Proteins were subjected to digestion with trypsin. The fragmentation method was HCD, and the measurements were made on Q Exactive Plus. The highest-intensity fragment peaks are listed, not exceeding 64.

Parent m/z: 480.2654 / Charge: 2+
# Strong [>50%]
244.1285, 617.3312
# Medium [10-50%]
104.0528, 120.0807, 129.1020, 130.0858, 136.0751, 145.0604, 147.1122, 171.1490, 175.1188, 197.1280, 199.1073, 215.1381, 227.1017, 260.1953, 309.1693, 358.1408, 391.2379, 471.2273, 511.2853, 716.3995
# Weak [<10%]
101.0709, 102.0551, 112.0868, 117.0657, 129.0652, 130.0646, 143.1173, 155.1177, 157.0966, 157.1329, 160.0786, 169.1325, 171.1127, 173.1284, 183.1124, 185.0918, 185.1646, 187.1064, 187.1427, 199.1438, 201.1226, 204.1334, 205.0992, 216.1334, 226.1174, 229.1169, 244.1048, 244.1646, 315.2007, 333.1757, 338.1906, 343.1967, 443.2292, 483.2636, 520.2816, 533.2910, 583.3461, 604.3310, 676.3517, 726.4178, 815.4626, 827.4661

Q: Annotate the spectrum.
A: immonium E at 102.0551; immonium M at 104.0528; a2 at 117.0657; y1-H2O at 129.1020; y1-NH3 at 130.0858; b2 at 145.0604; y1 at 147.1122; internal-GV at 157.0966; internal-VP-CO at 169.1325; internal-VV-CO at 171.1490; internal-VP at 197.1280; internal-PE-CO at 199.1073; internal-VV at 199.1438; a3 at 216.1334; b3-H2O at 226.1174; internal-PE at 227.1017; b3 at 244.1285; y2 at 260.1953; y5++ at 309.1693; a4 at 315.2007; b4 at 343.1967; internal-PEM at 358.1408; y3 at 391.2379; internal-PEML at 471.2273; y4 at 520.2816; y5 at 617.3312; y6 at 716.3995; y7 at 815.4626

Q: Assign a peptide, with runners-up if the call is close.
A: SGVVPEMLK
P(correct): 0.99
Other possibilities: none

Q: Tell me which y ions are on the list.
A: y1, y2, y3, y4, y5, y6 and y7.

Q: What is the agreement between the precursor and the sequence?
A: The m/z calculates to 480.2652, so the error is +0.5 ppm.

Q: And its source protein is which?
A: Uncharacterized protein (AXG93_1231s1270, A0A176VQ48), residues 414 to 422.